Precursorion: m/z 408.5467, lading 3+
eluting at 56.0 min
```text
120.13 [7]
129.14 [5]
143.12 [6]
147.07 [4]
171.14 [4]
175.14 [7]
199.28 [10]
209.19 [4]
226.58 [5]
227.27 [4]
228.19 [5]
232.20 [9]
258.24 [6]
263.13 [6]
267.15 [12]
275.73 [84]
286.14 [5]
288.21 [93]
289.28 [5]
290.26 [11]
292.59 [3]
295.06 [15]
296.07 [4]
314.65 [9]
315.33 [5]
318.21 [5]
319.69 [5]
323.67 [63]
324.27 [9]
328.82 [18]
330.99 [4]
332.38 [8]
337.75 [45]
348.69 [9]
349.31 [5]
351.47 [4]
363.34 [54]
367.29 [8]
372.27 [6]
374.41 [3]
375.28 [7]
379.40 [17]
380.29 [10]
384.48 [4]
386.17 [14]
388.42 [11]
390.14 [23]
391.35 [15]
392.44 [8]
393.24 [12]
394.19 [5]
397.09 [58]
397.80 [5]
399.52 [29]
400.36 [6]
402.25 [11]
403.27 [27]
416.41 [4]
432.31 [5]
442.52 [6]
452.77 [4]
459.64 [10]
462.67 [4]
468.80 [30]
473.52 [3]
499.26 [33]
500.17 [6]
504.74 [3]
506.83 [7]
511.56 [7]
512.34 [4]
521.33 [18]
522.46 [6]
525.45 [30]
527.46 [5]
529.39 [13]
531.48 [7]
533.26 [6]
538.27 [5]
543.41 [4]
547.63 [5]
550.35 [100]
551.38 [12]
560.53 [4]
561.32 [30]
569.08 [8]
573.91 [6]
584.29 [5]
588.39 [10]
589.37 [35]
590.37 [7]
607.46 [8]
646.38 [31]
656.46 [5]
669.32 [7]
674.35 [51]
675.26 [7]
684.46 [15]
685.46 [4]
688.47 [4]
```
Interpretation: SSKEELFN[+0.9840]LR
Reliability: 0.99
Calculated mass: 1222.6194 Da
Precursor mass error: -0.9 ppm
Taxon: Staphylococcus aureus
Matched peaks: 550.35 is y4+, 288.21 is y2+, 275.73 is y4++, 397.09 is y6++, 674.35 is b6+, 337.75 is b6++, 468.80 is b8++, 525.45 is y8++ or b9++, 561.32 is b5+, 403.27 is y3+, 328.82 is b6-H2O++, 551.38 is y4+ M+1, 569.08 is y9++, 332.38 is y5++, 120.13 is imm F, 675.26 is b6+ M+1, 432.31 is b4+, 147.07 is a2+

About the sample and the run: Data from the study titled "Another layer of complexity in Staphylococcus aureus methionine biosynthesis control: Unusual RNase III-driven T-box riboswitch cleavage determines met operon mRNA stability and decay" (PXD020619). Species: Staphylococcus aureus subsp. aureus str. Newman. Conditions of this sample: strain: Newman; material: cells; medium: chemically defined medium without methionine; treatment: methionine addition after methionine deprivation; dose: 10 mM methionine; time: 240 min after methionine addition; method: Orbitrap Elite, label-free. Proteolysis was carried out with trypsin. The method of fragmentation was CID. Fragment tolerance: 0.5 m/z.